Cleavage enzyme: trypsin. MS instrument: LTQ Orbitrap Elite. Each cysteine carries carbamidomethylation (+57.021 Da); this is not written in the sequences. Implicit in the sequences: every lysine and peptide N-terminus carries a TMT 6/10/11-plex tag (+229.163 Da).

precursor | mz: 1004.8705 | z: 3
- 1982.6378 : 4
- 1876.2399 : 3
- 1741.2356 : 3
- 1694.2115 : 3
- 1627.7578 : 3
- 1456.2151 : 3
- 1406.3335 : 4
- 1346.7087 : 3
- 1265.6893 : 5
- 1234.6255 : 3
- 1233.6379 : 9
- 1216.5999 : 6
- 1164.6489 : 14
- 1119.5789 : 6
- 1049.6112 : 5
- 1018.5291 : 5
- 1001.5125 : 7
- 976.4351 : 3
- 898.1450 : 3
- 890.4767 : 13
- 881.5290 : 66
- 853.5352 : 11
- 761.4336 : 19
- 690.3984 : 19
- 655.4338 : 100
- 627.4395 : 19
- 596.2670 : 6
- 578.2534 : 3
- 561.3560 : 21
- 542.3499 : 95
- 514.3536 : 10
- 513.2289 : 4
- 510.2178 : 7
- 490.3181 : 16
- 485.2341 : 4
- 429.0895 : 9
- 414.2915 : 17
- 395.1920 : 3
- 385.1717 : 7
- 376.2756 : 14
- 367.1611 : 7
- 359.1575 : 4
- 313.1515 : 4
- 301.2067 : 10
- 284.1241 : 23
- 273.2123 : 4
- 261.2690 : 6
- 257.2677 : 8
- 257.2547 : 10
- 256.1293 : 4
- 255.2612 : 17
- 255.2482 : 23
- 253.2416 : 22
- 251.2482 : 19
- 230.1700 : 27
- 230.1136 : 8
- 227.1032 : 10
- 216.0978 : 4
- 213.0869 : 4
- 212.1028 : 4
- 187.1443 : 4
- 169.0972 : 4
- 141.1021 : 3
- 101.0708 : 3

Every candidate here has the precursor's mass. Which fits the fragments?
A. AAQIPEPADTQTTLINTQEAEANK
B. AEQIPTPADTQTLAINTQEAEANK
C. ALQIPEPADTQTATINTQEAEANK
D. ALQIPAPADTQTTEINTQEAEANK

Chosen: C (ALQIPEPADTQTATINTQEAEANK). Matched b and y ions by option: 11 for A, 11 for B, 17 for C and 14 for D.

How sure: 99%
Labelled peaks:
376.2756: y1 +K
490.3181: y2 +N
561.3560: y3 +A
690.3984: y4 +E
761.4336: y5 +A
890.4767: y6 +E
1018.5291: y7 +Q
1119.5789: y8 +T
1346.7087: y10 +IN
301.2067: b1 +A
414.2915: b2 +L
542.3499: b3 +Q
655.4338: b4 +I
881.5290: b6 +PE
1049.6112: b8 +PA
1164.6489: b9 +D
1265.6893: b10 +T
1001.5125: y7-NH3
1216.5999: y9-NH3
273.2123: a1
514.3536: a3
627.4395: a4
853.5352: a6
141.1021: int PA-CO
169.0972: int PA
212.1028: int TQ-H2O
216.0978: int NT
227.1032: int PE
230.1136: int TQ
284.1241: int PAD
359.1575: int TQE
385.1717: int PADT
395.1920: int PEPA
510.2178: int PEPAD
513.2289: int PADTQ
101.0708: imm. Q
230.1700: intact tag